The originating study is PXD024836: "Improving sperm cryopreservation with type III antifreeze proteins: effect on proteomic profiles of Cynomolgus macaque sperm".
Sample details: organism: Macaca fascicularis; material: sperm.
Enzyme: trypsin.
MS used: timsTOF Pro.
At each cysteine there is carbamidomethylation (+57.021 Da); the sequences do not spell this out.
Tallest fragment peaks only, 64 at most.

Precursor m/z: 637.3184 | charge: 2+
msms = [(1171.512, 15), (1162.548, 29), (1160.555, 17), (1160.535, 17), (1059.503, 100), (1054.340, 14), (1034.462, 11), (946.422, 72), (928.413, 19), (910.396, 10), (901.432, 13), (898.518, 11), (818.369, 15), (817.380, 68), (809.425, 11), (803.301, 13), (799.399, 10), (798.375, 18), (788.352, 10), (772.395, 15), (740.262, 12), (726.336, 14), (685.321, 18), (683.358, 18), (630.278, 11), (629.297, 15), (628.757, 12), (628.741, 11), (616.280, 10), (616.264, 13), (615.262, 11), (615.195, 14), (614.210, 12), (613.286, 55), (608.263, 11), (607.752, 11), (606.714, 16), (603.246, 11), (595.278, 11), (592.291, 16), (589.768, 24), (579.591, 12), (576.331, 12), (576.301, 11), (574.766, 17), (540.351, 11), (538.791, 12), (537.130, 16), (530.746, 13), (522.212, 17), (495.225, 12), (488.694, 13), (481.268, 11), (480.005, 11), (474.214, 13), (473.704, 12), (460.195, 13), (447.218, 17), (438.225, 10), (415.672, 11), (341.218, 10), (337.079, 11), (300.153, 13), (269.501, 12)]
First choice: ITIEGFHVDDK
Probability correct: 99%
Close rivals: nothing close
Molecular formula: C57H88N14O19 | Precursor error: -10.0 ppm | Bond coverage: 5 of 10 | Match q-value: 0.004 | Observed mass: 1272.622 Da
Peaks accounted for:
613.286 → y5
817.380 → y7
946.422 → y8
1059.503 → y9
1160.555 → y10
595.278 → y5-H2O
928.413 → y8-H2O
300.153 → int IEG